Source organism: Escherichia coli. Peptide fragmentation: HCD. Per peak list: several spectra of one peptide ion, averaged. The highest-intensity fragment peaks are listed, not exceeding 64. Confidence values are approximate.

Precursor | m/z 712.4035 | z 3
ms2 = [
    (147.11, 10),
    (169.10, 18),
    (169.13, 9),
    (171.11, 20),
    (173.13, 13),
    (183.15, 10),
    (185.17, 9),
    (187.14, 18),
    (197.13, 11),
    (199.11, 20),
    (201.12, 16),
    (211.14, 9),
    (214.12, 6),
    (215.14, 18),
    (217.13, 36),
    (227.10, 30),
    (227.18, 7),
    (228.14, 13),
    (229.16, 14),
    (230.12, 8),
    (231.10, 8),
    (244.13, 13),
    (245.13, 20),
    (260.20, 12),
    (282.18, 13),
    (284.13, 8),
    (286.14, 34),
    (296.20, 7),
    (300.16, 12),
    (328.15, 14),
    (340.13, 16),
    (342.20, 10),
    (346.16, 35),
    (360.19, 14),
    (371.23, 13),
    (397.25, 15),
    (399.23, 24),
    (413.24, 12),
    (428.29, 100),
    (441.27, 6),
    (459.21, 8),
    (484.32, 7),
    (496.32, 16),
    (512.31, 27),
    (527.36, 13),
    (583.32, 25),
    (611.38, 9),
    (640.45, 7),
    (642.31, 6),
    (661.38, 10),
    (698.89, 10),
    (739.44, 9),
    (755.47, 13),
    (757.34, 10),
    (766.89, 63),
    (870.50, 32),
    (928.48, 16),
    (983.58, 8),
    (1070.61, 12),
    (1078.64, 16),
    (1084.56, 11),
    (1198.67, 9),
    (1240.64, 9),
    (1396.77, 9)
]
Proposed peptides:
* VADLIVQPTGASLDDLVPAIK - 99%
Molecular formula: C96H163N23O31 | Theoretical neutral mass: 2134.1885 Da | Matched intensity: 42%
Ion assignments: {"y1": 147.11, "b2": 171.11, "internal TGA": 230.12, "y2": 260.20, "internal PAI": 282.18, "b3": 286.14, "internal ADL": 300.16, "internal DLI": 342.20, "a4": 371.23, "b4": 399.23, "internal ADLI": 413.24, "y4": 428.29, "internal DLIV": 441.27, "a5": 484.32, "b5": 512.31, "y5": 527.36, "b6": 611.38, "y14++": 698.89, "b7": 739.44, "y7": 755.47, "y8": 870.50, "y9": 983.58, "y10": 1070.61, "y12": 1198.67, "y14": 1396.77}